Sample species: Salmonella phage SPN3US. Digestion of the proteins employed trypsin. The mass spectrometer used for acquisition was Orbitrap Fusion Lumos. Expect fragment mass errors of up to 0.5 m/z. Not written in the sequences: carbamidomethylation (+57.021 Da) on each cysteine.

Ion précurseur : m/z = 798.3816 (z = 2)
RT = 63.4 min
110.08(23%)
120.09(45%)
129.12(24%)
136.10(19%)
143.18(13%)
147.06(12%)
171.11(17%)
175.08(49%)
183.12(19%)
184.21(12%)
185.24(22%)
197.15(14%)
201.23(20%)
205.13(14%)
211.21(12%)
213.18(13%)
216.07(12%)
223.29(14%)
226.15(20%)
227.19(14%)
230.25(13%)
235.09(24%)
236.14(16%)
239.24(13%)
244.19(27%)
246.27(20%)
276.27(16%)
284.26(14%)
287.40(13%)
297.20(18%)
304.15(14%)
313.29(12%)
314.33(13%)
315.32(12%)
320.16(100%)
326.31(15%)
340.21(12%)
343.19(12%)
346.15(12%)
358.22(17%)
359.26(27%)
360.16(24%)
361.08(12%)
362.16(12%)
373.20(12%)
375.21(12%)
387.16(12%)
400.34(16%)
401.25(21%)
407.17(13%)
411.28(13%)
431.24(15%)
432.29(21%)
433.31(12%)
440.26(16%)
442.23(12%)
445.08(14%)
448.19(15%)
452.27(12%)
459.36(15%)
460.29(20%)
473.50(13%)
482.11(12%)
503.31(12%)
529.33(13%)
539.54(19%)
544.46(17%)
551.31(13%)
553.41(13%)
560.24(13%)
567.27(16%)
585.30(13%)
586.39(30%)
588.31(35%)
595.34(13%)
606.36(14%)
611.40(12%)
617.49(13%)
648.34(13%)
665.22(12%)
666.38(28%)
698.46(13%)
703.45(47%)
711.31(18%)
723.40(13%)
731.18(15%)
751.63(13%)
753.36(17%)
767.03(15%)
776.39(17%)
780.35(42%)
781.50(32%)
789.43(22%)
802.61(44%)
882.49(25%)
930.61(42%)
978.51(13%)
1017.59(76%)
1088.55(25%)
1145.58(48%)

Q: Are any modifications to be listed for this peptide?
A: None to report.

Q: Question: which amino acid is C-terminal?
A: Residue: arginine (R).

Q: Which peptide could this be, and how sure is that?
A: FGDMGASQVDQTLAR (99%)

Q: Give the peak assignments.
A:
175.08,y1
205.13,b2
246.27,y2
320.16,b3
359.26,y3
460.29,y4
551.31,a6
588.31,y5
648.34,b7-H2O
666.38,b7
703.45,y6
776.39,b8-H2O
789.43,p-H2O^2
802.61,y7
930.61,y8
1017.59,y9
1088.55,y10
1145.58,y11

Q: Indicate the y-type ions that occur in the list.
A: y1, y2, y3, y4, y5, y6, y7, y8, y9, y10 and y11.

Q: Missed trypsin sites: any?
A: No, none.

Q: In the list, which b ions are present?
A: b2, b3 and b7.